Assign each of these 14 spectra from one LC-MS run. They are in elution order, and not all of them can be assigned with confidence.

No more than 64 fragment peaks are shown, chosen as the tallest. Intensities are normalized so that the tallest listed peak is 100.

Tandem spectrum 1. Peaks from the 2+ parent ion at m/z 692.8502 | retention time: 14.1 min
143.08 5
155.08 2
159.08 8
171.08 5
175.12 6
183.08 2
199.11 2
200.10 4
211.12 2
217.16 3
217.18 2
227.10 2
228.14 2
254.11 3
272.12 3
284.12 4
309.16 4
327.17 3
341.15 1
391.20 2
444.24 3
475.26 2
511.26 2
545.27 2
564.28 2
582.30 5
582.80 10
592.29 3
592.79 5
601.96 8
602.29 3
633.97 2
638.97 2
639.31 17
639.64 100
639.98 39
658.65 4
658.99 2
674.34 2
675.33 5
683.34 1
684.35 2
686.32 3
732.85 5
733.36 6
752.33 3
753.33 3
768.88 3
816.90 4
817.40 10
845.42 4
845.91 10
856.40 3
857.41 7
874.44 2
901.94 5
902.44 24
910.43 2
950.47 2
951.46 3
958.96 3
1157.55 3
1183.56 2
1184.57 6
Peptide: ARGPEAQAESAAAR
Match confidence: 85%
Not ruled out: other - 15%
Labelled peaks:
y1	175.12
b2-NH3	211.12
b2	228.14
b8++	391.20
y5	475.26
b5	511.26
b6	582.30
y7	675.33
y9-NH3	857.41
y9	874.44
b9	910.43
y12	1157.55

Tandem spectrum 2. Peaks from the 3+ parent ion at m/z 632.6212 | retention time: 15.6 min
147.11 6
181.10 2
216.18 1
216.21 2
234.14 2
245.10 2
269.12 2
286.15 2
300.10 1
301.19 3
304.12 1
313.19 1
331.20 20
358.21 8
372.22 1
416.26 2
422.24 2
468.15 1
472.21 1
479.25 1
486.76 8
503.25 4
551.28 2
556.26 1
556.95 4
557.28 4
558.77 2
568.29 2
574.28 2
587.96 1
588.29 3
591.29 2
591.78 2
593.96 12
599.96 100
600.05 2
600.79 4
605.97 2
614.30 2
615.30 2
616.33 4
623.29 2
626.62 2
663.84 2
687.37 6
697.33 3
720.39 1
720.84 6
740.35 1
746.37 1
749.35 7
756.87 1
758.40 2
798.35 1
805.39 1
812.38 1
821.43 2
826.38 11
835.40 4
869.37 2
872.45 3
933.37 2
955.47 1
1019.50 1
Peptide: ERGEVGS(+79.97)EERLSEGPGK
Match confidence: 95%
Labelled peaks:
y1	147.11
b2-NH3	269.12
b2	286.15
y3	301.19
y4	358.21
y8++	422.24
b4	472.21
y9++	486.76
y10++	551.28
b10-H3PO4++	556.26
y6	574.28
parent-H3PO4+++	599.96
y12-H3PO4++	614.30
parent-H2O+++	626.62
y7	687.37
b7-H3PO4	697.33
b13-H3PO4++	720.84
b14-H3PO4++	749.35
y15-H3PO4++	756.87

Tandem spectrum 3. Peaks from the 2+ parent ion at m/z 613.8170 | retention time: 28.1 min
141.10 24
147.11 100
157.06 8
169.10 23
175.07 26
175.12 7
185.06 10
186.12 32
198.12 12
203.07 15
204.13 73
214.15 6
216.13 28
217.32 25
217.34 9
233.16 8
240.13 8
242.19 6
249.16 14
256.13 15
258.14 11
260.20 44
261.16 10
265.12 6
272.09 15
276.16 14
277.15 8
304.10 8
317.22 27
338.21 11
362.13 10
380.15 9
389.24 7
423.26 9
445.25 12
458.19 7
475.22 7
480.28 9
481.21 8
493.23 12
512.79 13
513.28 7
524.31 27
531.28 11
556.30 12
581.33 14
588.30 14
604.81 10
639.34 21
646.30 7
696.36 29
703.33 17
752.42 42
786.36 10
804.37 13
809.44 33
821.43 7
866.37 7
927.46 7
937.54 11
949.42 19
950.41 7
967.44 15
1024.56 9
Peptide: DSSK(+57.02)IDTYLK
Match confidence: 75%
Not ruled out: other - 25%
Labelled peaks:
y1	147.11
a2	175.07
b2-H2O	185.06
b2	203.07
y2-H2O	242.19
YL-CO internal	249.16
y2	260.20
TY internal	265.12
b3-H2O	272.09
YL internal	277.15
DTY-H2O internal	362.13
DTY internal	380.15
y3	423.26
b4-NH3	458.19
b4	475.22
IDTY internal	493.23
y8++	512.79
y4	524.31
y9++	556.30
b5	588.30
parent-H2O++	604.81
y5	639.34
b6	703.33
y6	752.42
b7-H2O	786.36
b7	804.37
y7	937.54
b8-H2O	949.42
b8-NH3	950.41
b8	967.44

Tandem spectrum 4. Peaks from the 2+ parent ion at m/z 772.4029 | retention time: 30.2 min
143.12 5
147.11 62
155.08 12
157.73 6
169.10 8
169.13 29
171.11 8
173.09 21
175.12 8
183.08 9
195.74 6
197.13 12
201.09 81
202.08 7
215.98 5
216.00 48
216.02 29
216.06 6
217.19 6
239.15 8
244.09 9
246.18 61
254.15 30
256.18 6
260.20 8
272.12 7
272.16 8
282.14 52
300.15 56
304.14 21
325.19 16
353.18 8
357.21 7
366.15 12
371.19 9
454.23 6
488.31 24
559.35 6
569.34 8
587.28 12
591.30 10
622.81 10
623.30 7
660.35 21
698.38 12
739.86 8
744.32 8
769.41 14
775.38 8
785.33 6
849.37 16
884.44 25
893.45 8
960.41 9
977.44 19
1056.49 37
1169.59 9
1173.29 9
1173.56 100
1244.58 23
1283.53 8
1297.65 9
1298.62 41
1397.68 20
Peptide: VRALEEAN(+0.98)GDLEVK
Match confidence: 99%
Labelled peaks:
y1	147.11
b2-NH3	239.15
AN(+0.98)G internal	244.09
y2	246.18
b2	256.18
y3-H2O	357.21
y4	488.31
b5	569.34
y6	660.35
b6	698.38
b7	769.41
y7	775.38
b8	884.44
b10	1056.49
b11	1169.59
b12	1298.62
b13	1397.68

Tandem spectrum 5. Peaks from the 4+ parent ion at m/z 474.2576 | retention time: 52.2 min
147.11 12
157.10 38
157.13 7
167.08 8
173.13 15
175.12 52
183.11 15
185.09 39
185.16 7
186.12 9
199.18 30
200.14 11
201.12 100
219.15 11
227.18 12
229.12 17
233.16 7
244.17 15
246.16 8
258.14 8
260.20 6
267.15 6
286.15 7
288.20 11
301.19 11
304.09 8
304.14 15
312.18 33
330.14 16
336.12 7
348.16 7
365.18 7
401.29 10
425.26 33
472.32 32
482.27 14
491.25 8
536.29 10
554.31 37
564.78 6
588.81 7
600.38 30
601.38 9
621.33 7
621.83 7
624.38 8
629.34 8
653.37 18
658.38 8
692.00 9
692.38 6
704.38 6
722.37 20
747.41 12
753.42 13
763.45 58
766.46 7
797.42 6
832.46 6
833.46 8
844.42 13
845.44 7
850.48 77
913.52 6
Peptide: ERPVFTNHFLVELHR
Match confidence: 99%
Labelled peaks:
y1	175.12
b2	286.15
y2	312.18
y3	425.26
b4	482.27
b8++	491.25
y4-H2O	536.29
y4	554.31
b9++	564.78
b10++	621.33
b10++ iso1	621.83
b5	629.34
y5	653.37
y12-H2O++	747.41
y6	766.46
b7	844.42
y7	913.52

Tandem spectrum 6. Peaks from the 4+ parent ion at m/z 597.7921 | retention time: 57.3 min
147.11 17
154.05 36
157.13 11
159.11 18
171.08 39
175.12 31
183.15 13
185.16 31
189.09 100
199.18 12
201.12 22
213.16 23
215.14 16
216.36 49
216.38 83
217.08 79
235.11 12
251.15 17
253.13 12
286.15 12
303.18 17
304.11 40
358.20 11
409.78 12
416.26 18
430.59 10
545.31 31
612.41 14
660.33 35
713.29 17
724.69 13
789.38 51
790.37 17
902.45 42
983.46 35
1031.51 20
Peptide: SEVDEKREVFHELEDELQR via the M+1 peak
Match confidence: 99%
Labelled peaks:
y1	175.12
a2	189.09
b2	217.08
y2-NH3	286.15
y2	303.18
y3	416.26
y4	545.31
y5	660.33
y6	789.38
y7	902.45
y8	1031.51

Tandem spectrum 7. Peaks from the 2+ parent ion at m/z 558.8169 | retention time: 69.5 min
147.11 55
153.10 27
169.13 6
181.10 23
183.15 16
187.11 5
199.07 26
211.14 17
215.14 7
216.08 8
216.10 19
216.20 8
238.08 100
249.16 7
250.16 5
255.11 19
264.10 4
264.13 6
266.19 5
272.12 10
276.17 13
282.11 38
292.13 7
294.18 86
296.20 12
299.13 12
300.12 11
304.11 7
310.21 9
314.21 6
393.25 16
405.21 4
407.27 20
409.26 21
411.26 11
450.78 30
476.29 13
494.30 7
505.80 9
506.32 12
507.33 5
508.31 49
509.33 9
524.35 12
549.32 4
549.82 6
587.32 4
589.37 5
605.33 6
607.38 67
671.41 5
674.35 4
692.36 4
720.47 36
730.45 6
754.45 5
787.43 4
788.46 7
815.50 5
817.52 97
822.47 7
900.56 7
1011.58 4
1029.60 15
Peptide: SQ(-17.03)TPLVTLFK
Match confidence: 70%
Not ruled out: other - 30%
Labelled peaks:
y1	147.11
PL-CO internal	183.15
b2	199.07
PL internal	211.14
TL internal	215.14
a3	272.12
y2-H2O	276.17
b3-H2O	282.11
y2	294.18
LVT-H2O internal	296.20
b3	300.12
PLV internal	310.21
LVT internal	314.21
y3	407.27
y7++	409.26
TPLV internal	411.26
y8-H2O++	450.78
y4	508.31
PLVTL internal	524.35
parent-H2O++	549.82
y5-H2O	589.37
y5	607.38
PLVTLF internal	671.41
b7-H2O	692.36
y6	720.47
y7	817.52
y8-H2O	900.56
y9	1029.60

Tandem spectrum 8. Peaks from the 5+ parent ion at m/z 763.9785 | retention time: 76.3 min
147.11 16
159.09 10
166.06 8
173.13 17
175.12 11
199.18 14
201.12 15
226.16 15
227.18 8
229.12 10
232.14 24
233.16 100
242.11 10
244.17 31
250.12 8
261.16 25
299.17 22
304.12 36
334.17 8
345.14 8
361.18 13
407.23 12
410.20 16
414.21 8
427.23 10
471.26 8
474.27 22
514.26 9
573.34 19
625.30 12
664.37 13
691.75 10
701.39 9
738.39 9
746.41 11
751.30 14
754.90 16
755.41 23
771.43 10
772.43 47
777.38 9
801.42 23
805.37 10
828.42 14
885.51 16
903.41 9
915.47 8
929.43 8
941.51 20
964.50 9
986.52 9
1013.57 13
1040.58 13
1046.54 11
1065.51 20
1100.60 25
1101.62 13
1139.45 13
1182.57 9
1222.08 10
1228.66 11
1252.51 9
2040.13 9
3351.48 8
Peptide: FISEQVSHHPPISAFYSEGLHQDFLFHGSIYPK via the M+1 peak
Match confidence: 90%
Labelled peaks:
y1	147.11
y2-H2O	226.16
a2	233.16
y2	244.17
b2	261.16
y3	407.23
y6	664.37
y7	801.42
b9	1065.51
b21++	1182.57
y21++	1222.08

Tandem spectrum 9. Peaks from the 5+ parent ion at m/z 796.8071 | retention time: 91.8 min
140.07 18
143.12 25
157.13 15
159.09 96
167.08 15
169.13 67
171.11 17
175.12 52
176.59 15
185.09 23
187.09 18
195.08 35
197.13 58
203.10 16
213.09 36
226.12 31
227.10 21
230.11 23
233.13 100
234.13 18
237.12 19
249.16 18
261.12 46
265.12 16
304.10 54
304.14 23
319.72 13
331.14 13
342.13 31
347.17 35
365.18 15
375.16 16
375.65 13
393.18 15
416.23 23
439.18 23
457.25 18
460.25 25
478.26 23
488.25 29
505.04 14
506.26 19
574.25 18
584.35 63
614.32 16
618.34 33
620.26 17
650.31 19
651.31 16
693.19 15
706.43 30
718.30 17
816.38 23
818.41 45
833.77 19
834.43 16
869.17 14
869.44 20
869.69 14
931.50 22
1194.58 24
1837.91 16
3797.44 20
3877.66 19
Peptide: AGTYLPQSYLIHEHMVITDRIENIDHLGFYIYR via the M+2 peak
Match confidence: 60%
Not ruled out: other - 40%
Labelled peaks:
y1	175.12
b3	230.11
a4	365.18
b4-H2O	375.16
b4	393.18
a5	478.26
b5-H2O	488.25
b5	506.26
y4	614.32
b8	818.41
y7	931.50

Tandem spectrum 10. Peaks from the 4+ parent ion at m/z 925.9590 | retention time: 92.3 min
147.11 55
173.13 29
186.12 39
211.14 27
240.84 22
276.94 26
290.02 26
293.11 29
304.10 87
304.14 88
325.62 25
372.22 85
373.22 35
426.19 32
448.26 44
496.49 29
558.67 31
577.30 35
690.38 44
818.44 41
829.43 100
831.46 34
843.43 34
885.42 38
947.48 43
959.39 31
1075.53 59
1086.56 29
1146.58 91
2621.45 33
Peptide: VHIEFTEGEDRITLEGPTEDVSVAQEQIEAMVK via the M+1 peak
Match confidence: 90%
Labelled peaks:
y1	147.11
y4	448.26
y5	577.30
y6	690.38
y7	818.44
y8	947.48
y9	1075.53
y10	1146.58

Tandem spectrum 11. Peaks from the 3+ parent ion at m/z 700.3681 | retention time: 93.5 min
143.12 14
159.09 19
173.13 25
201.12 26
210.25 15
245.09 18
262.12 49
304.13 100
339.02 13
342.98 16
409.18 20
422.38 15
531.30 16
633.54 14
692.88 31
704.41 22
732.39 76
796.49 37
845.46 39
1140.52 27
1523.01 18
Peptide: FNFPYKIDDILGATDLQK via the M+1 peak
Match confidence: 90%
Labelled peaks:
b2-NH3	245.09
b2	262.12
b3	409.18
y7	732.39
y8	845.46
b9	1140.52

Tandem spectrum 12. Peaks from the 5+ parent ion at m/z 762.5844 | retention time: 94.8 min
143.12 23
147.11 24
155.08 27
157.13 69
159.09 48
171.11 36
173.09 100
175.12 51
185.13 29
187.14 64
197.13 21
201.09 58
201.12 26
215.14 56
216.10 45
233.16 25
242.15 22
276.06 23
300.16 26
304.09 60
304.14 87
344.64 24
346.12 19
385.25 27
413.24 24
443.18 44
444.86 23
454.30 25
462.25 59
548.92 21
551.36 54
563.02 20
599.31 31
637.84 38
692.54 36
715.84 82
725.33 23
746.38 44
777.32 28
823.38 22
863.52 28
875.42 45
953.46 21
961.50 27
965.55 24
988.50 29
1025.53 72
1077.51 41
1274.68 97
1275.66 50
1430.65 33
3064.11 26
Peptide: LADIIQHWNANRLDLFEISQPTEDLEFHGVMR via the M+1 peak
Match confidence: 90%
Labelled peaks:
a2	157.13
Imm-W	159.09
y1	175.12
b2	185.13
b3	300.16
TED internal	346.12
a4	385.25
b4	413.24
PTED internal	443.18
y4	462.25
y5	599.31
y12++	715.84
y6	746.38
y14++	823.38
y7	875.42
y8	988.50
b17++	1025.53
y12	1430.65

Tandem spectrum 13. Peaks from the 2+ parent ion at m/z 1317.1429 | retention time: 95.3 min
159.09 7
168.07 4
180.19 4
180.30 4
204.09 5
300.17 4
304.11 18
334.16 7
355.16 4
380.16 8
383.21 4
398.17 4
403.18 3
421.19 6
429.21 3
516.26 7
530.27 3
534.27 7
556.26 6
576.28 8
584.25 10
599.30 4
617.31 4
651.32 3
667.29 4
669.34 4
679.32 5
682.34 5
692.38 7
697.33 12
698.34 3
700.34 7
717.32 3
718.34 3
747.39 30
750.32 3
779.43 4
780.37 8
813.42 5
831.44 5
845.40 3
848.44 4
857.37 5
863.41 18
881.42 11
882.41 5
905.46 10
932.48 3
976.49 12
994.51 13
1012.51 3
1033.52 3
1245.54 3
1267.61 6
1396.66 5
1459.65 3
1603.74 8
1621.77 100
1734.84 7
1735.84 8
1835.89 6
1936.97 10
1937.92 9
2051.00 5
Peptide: YSFWLTTIPEQSFQGTP(+15.99)SADTLK
Match confidence: 70%
Not ruled out: other - 30%
Labelled peaks:
Imm-W	159.09
WL internal	300.17
FW internal	334.16
PEQ internal	355.16
b3-H2O	380.16
b3	398.17
SFW-H2O internal	403.18
SFW internal	421.19
y5-NH3	530.27
SFWL internal	534.27
a4	556.26
b4	584.25
y6-NH3	617.31
a5	669.34
b5-H2O	679.32
b5	697.33
y13++	698.34
PEQSFQ internal	717.32
y7	747.39
b6-H2O	780.37
y8	848.44
b7-H2O	881.42
y9	905.46
b8-H2O	994.51
b8	1012.51
y10	1033.52
y12	1267.61
y15-H2O	1603.74
y15	1621.77
y16	1734.84
y16 iso1	1735.84
y17	1835.89
y18	1936.97

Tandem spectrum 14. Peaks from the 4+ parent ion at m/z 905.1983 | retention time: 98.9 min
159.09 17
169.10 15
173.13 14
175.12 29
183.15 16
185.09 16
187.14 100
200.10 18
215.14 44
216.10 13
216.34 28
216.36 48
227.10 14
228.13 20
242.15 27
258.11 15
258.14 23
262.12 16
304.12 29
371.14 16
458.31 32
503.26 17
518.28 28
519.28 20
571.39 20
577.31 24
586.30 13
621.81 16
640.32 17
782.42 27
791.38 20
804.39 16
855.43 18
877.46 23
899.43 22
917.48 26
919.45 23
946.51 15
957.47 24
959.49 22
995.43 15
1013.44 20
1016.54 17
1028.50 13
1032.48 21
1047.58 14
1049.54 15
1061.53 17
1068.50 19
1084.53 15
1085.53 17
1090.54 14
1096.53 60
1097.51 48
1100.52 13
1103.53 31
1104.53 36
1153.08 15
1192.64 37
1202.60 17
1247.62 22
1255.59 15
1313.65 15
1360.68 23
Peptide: TIDELKEQVDAALGAEEMVETLTDRNLDLEEK
Match confidence: 90%
Labelled peaks:
a2	187.14
b2	215.14
ALG internal	242.15
DAA internal	258.11
y2-H2O	258.14
y4	518.28
b10++	586.30
b11++	621.81
y8	1016.54
y17++	1032.48
y19++	1096.53
y20++	1153.08
b12	1313.65

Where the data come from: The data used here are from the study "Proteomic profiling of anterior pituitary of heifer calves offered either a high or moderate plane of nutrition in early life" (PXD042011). The sample derives from Bos taurus. Experimental condition: material: anterior pituitary; time: 21 weeks of age. enzyme=trypsin. MS/MS on Q Exactive HF, fragmentation by HCD.